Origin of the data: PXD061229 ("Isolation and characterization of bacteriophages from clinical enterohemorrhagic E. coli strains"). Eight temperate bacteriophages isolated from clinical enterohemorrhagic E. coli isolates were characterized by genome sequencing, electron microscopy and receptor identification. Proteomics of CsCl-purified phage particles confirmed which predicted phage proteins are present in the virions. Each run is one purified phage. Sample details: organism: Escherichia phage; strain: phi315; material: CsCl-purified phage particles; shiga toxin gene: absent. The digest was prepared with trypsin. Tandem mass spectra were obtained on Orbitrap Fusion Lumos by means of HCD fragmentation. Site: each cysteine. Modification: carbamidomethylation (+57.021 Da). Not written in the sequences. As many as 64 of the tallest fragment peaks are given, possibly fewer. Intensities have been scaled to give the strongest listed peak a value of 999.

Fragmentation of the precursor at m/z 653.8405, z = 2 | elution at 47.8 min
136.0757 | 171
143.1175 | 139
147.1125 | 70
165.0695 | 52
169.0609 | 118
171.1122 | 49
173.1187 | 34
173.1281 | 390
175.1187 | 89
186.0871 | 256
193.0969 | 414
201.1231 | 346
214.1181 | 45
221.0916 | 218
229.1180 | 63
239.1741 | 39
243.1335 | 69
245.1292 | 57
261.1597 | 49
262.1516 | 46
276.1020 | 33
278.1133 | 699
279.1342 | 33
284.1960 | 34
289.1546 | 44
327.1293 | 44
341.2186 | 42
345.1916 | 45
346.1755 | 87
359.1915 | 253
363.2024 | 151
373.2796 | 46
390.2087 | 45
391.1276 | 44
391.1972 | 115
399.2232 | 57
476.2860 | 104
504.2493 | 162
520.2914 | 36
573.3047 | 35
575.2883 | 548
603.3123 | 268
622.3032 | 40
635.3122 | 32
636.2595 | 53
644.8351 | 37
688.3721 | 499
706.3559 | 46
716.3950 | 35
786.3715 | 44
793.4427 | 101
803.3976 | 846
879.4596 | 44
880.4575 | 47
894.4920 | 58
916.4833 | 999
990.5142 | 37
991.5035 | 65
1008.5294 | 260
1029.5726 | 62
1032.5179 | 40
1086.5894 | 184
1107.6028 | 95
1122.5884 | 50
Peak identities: y1 +R (175.1187), y2 +S (262.1516), y3 +Q (390.2087), y4 +N (504.2493), y5 +A (575.2883), y6 +I (688.3721), y7 +D (803.3976), y8 +L (916.4833), y9 +L (1029.5726), y10 +G (1086.5894), b2 +GY (221.0916), b3 +G (278.1133), b4 +L (391.1972), y7-NH3 (786.3715), a2 (193.0969), a4 (363.2024), p-H2O^2+ (644.8351), internal-GL-CO (143.1175), internal-GL (171.1122), internal-AN (186.0871), internal-LD-CO (201.1231), internal-LD (229.1180), internal-GLL (284.1960), internal-GLLD (399.2232), immonium Y (136.0757)
Match: GYGLLDIANQSR - very high, 99%
Mods: none | Monoisotopic mass: 1305.6677 Da | Precursor error: -1.0 ppm | Backbone bonds with an ion: 10 of 11 | Residues the ladder does not order: G1-Y2